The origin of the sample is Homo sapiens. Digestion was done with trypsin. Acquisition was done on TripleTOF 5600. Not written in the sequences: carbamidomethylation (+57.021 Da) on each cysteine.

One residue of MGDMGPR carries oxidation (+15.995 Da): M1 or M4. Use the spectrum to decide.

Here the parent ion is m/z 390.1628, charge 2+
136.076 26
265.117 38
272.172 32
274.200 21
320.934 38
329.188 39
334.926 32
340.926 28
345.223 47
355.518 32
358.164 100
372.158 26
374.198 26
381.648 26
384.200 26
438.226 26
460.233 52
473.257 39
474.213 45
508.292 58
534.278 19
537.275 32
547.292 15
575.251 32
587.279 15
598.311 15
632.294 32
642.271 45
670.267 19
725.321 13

site: M1 | peptide: M(+15.99)GDMGPR. The observation of y4 at 460.233, y5 at 575.251 and y6 at 632.294 is consistent with M1 and inconsistent with M4.

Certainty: firm
Interpreted peaks: 272.17 is y2; 329.19 is y3; 460.23 is y4; 575.25 is y5; 632.29 is y6; 358.16 is precursor-CH4SO(2+); 381.65 is precursor-NH3(2+)